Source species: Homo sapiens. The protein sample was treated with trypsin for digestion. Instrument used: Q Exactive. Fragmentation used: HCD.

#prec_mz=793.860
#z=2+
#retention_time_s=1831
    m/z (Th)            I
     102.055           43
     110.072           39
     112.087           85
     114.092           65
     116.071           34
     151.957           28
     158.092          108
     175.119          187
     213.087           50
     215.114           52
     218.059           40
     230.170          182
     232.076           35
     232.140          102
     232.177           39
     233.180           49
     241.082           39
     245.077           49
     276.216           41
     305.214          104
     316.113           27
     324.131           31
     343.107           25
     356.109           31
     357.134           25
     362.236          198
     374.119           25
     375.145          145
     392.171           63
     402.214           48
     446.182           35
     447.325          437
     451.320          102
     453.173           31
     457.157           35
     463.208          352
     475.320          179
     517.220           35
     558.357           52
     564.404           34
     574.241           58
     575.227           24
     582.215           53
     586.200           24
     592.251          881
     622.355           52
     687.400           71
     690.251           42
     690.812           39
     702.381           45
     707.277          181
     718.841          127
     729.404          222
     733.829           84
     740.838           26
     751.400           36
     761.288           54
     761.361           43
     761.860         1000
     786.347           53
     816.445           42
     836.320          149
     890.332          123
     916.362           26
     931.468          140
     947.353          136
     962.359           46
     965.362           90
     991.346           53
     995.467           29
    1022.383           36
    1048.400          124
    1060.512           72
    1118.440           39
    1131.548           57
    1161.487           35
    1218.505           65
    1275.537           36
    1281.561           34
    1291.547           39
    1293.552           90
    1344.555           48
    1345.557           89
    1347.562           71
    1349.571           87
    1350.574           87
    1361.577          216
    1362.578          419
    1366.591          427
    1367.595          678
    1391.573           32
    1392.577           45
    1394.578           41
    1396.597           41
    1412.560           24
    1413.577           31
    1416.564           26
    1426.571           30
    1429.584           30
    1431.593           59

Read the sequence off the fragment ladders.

The precursor ion (m/z 793.860, charge 2+) has a neutral mass of 1585.705 Da.

From the C-terminus, the y series, with water plus one proton (19.018) as its origin:
y1 175.119: +156.101 = R
y2 232.140: +57.021 = G
y3 392.171: +160.031 = C(+57.02)
y4 463.208: +71.037 = A
y5 592.251: +129.043 = E
y6 707.277: +115.026 = D
y7 836.320: +129.043 = E
y8 965.362: +129.042 = E
Spacing between the final y ion and MH+: 621.35 = a gap, not read here

b ladder from the N-terminus, baseline proton = 1.007:
b1 362.236: +361.229 = G with the terminal +304.21
b2 475.320: +113.084 = L/I
b3 622.355: +147.035 = M(+15.99)
b4 751.400: +129.045 = E
b6 995.467: +244.067 = a gap that fits D + E (order open)

The match is [TMTpro]-GIM[Oxidation]EEDEAC[Carbamidomethyl]GR (calculated mass 1585.704 Da). Telling L from I takes more than these masses.

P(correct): 99%
Fragment ions: imm. E = 102.055 | imm. R-NH3 = 112.087 | y1-NH3+ = 158.092 | y1+ = 175.119 | y2-NH3+ = 215.114 | y2+ = 232.140 | intact tag = 305.214 | DEA internal = 316.113 | EED-H2O internal = 356.109 | b1+ = 362.236 | EED internal = 374.119 | y3-NH3+ = 375.145 | y3+ = 392.171 | y4-NH3+ = 446.182 | a2+ = 447.325 | y4+ = 463.208 | b2+ = 475.320 | b3-CH4SO+ = 558.357 | y5-H2O+ = 574.241 | y5-NH3+ = 575.227 | y5+ = 592.251 | b3+ = 622.355 | b4-CH4SO+ = 687.400 | y6-NH3+ = 690.251 | y6+ = 707.277 | b4+ = 751.400 | p-CH4SO++ = 761.860 | b5-CH4SO+ = 816.445 | y7+ = 836.320 | b6-CH4SO+ = 931.468 | y8-H2O+ = 947.353 | y8+ = 965.362 | b6+ = 995.467 | y9-CH4SO+ = 1048.400 | b7-CH4SO+ = 1060.512 | b8-CH4SO+ = 1131.548 | y10-CH4SO+ = 1161.487 | b10-H2O+ = 1394.578